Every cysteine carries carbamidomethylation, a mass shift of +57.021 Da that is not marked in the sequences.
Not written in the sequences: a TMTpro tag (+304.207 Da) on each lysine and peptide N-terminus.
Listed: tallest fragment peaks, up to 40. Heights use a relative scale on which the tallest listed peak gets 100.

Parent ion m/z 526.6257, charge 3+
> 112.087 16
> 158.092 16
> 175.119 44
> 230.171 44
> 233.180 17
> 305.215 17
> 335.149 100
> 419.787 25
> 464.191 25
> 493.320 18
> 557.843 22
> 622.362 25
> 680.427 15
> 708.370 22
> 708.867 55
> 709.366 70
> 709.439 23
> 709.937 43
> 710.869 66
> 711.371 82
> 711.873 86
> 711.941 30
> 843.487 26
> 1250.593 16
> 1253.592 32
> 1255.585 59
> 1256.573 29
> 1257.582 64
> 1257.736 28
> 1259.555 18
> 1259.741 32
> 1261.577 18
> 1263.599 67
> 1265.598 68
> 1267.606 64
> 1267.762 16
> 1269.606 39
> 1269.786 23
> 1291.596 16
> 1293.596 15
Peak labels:
m/z 112.087: imm. R-NH3
m/z 158.092: y1-NH3
m/z 175.119: y1
m/z 305.215: cleaved tag
m/z 335.149: y2
m/z 419.787: b2²⁺
m/z 464.191: y3
m/z 493.320: b3²⁺
m/z 557.843: b4²⁺
m/z 622.362: b5²⁺
Possible identities:
1. TKFEECR (99%)
Modified residues: only the fixed ones
Monoisotopic mass: 1576.8529 Da
Intensity explained: 21%
Protein: Ran-specific GTPase-activating protein (RANBP1, P43487)
Residues: 153-159
Organism: Homo sapiens
Precursor neutral mass: 1576.855 Da
Residues whose order the peaks leave open: T1-K2

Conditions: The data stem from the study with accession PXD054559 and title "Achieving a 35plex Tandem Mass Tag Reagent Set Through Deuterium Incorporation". The sample is from Homo sapiens. Recorded for this sample: material: cells. Digest: trypsin. Peptide fragmentation: HCD.